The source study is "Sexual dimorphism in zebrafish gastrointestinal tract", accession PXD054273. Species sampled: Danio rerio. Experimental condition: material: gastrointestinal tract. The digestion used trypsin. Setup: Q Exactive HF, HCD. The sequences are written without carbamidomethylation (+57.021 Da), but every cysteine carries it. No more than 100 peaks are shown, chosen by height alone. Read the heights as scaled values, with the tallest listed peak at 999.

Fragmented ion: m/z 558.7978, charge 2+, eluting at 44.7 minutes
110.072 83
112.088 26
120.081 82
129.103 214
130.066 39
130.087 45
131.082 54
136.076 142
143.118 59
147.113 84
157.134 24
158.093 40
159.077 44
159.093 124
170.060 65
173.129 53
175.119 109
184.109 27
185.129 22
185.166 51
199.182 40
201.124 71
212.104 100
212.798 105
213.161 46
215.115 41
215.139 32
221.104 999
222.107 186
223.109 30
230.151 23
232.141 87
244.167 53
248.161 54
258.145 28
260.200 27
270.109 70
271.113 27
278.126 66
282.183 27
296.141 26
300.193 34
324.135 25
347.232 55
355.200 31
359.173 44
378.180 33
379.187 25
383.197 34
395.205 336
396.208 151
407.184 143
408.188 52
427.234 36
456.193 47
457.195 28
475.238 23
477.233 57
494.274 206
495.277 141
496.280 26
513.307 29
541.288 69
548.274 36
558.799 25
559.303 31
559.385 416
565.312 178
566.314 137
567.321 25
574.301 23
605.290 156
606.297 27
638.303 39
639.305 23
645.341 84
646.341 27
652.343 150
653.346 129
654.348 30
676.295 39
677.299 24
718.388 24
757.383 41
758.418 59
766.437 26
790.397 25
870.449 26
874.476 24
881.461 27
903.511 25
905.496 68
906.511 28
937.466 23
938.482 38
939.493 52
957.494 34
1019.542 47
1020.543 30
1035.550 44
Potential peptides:
1. PNFLAVCAPK: 0.90
Mods: only the fixed ones; Chemical formula: C51H81N13O13S; Theoretical neutral mass: 1115.5798 Da; Error: +1.2 ppm; Intensity explained: 14%; Bond coverage: 8 of 9; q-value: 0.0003; Measured neutral mass: 1115.581 Da; Residues whose order the peaks leave open: C7-A8
What each peak is: 120.081 Imm-F, 129.103 y(1)-H2O, 130.087 y(1)-NH3, 147.113 y(1), 184.109 a(2), 212.104 b(2), 244.167 y(2), 359.173 b(3), 475.238 y(4), 558.799 p(2+), 559.303 p(2+) iso1, 574.301 y(5), 645.341 y(6), 646.341 y(6) iso1, 758.418 y(7), 905.496 y(8), 1019.542 y(9), 1020.543 y(9) iso1